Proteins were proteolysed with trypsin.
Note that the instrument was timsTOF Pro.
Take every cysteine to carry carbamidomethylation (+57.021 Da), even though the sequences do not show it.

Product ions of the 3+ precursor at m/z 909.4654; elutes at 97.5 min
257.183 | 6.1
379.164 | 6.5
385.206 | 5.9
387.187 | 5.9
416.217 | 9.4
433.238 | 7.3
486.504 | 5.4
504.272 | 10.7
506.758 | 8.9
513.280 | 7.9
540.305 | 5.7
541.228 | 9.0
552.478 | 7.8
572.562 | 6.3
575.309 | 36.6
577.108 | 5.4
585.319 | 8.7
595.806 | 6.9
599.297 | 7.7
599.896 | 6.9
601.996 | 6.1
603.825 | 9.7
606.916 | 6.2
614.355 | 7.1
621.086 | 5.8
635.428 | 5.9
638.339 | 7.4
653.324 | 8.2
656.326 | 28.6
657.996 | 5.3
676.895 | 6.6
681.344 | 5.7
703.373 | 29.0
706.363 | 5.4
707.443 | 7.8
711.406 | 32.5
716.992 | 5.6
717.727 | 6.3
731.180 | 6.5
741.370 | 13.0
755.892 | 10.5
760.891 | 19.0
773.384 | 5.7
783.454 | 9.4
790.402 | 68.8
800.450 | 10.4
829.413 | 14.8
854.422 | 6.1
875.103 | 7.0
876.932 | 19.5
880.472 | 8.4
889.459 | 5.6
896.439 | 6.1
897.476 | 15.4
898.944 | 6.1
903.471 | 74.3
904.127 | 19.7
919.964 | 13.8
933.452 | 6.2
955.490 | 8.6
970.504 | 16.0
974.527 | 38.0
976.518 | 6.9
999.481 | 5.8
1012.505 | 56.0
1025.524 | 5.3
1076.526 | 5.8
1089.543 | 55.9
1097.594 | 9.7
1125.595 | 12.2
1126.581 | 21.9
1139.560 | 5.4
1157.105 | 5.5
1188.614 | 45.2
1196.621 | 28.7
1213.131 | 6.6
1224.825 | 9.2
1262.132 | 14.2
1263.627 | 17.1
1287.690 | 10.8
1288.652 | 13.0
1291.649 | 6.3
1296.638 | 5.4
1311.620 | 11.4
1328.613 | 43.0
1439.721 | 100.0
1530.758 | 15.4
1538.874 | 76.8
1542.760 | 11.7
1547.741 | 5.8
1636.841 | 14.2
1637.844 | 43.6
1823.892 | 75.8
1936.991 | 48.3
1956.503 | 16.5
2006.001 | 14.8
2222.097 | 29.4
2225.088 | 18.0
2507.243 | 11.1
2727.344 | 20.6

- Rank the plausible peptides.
  VRVDAAVADDIADQVVDAISQAAQTGK (near certain, 99%)

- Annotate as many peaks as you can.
    433.238 y4
  504.272 y5
  575.309 y6
  703.373 y7
  790.402 y8
  974.527 y10
  1089.543 y11
  1188.614 y12
  1287.690 y13
  1530.758 y15
  711.406 b7
  897.476 b9
  1012.505 b10
  506.758 b10 2+
  1125.595 b11
  1196.621 b12
  656.326 b13 2+
  1439.721 b14
  1637.844 b16
  876.932 b17 2+
  1823.892 b18
  1936.991 b19
  1262.132 b25 2+
  416.217 y4-NH3
  773.384 y8-NH3
  387.187 y8-NH3 2+
  999.481 y20-H2O 2+
  760.891 b15-H2O 2+
  2006.001 b20-H2O
  1097.594 a11
  903.471 p-H2O 3+
  385.206 internal-VVDA

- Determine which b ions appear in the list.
  b7, b9, b10, b11, b12, b13, b14, b16, b17, b18, b19 and b25.

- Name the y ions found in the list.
  y4, y5, y6, y7, y8, y10, y11, y12, y13 and y15.

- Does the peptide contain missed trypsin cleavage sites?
  The number of missed sites is 1: after R2.